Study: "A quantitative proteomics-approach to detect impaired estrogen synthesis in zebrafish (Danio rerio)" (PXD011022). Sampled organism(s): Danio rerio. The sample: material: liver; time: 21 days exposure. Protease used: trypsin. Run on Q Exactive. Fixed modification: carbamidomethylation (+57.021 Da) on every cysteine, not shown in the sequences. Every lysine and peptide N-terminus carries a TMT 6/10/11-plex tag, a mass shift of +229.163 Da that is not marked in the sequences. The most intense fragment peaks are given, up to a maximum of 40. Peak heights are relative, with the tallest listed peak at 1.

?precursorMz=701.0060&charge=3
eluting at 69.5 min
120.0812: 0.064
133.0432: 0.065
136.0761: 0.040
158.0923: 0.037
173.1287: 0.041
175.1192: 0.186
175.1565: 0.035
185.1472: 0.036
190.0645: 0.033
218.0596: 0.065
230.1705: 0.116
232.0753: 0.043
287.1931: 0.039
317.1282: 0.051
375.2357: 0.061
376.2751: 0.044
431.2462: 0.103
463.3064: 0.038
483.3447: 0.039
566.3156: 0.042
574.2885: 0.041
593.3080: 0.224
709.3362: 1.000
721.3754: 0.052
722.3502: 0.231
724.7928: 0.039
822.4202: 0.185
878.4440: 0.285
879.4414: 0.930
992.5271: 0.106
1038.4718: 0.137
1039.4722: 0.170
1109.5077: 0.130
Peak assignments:
ion	m/z
b5	709.3362
b7	879.4414
y8	878.4440
y6	722.3502
y5	593.3080
y1	175.1192
b6	822.4202
y9 isotope	1039.4722
y9	1038.4718
y10	1109.5077
tag ion	230.1705
b8	992.5271
b3	431.2462
int. CG	218.0596
immonium C(cam)	133.0432
y3	375.2357
int. CGV	317.1282
int. AC	232.0753
immonium Y	136.0761
b1	287.1931
y1-NH3	158.0923
int. CG-CO	190.0645
Call: GGSYDLGLACGVESMSLR [very likely, 90%]
Calculated mass: 2100.0183 Da
Share of listed intensity explained: 90%
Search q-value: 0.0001
Organism: Danio rerio
Measured neutral mass: 2099.996 Da